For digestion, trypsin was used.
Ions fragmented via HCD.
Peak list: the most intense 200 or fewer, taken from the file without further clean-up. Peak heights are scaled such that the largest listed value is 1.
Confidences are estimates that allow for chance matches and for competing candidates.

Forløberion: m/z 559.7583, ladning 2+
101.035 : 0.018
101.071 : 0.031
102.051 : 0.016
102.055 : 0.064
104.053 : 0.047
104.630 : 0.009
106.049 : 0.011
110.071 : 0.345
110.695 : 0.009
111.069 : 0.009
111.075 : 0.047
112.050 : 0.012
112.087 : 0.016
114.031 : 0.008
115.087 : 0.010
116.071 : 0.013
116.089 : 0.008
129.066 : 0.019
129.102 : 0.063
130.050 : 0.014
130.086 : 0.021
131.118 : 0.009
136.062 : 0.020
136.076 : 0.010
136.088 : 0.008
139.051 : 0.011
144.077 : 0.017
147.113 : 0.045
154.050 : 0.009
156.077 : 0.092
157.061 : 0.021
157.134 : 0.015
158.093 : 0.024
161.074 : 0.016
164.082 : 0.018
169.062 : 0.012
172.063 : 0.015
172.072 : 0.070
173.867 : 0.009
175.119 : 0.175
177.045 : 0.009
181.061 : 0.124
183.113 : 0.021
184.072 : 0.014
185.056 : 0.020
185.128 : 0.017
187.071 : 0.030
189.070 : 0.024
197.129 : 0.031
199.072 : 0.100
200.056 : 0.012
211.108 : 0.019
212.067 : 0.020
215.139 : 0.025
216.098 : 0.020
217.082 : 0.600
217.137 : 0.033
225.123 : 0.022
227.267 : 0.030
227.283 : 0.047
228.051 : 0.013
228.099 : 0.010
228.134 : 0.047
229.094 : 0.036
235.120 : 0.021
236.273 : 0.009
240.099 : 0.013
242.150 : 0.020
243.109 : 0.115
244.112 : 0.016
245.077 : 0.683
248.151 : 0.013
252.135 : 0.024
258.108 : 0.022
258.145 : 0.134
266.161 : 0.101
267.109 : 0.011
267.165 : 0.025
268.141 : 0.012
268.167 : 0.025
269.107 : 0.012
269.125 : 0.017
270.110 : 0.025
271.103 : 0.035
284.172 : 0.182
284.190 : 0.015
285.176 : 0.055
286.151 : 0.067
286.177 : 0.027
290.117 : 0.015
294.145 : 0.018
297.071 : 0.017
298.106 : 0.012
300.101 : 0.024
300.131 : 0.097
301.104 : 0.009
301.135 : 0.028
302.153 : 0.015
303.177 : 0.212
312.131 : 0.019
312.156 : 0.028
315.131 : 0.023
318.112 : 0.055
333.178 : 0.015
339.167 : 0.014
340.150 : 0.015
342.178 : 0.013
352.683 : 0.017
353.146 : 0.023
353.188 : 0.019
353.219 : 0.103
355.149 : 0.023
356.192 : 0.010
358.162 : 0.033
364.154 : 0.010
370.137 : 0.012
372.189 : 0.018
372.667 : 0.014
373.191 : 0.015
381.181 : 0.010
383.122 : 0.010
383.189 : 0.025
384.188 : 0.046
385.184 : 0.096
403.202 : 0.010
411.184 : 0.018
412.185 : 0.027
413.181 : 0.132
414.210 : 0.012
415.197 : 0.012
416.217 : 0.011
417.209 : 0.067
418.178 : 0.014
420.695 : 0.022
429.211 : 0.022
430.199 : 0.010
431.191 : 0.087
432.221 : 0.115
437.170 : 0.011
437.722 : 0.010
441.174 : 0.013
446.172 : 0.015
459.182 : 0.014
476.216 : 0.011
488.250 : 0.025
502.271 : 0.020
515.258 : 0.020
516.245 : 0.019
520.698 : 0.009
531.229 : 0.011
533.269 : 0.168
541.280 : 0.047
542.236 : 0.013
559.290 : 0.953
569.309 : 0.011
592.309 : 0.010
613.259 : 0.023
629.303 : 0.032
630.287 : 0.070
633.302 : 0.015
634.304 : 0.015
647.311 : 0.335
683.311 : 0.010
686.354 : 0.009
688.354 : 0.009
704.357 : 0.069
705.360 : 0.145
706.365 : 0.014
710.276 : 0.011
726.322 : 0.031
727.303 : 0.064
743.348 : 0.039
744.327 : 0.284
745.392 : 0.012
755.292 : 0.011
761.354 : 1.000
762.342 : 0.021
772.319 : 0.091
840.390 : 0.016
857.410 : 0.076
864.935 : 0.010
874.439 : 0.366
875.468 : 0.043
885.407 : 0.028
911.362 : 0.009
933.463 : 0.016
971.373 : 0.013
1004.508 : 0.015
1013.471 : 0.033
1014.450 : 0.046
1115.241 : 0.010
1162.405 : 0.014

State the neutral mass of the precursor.
First m/z − 1.00728, then × 2: 1117.502 Da.

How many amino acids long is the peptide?
9 amino acid residues.

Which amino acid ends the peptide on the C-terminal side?
R = arginine.

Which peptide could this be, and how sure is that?
DEINNTEQR (prob. 99%)

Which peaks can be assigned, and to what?
101.071 imm. Q, 102.055 imm. E, 112.087 imm. R-NH3, 158.093 y1-NH3, 175.119 y1, 216.098 int(NT), 217.082 a2, 228.134 int(IN), 229.094 int(NN), 240.099 int(EQ-H2O), 245.077 b2, 258.108 int(EQ), 286.151 y2-NH3, 303.177 y2, 340.150 b3-H2O, 342.178 int(INN), 358.162 b3, 372.667 y6-NH3²⁺, 381.181 y6²⁺, 414.210 y3-H2O, 415.197 y3-NH3, 429.211 y7-NH3²⁺, 432.221 y3, 437.722 y7²⁺, 459.182 int(NNTE), 515.258 y4-H2O, 516.245 y4-NH3, 533.269 y4, 629.303 y5-H2O, 630.287 y5-NH3, 647.311 y5, 743.348 y6-H2O, 744.327 y6-NH3, 761.354 y6, 857.410 y7-NH3, 874.439 y7

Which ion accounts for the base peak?
m/z 761.354 corresponds to y6, i.e. the last 6 residues (NNTEQR), charge 1+.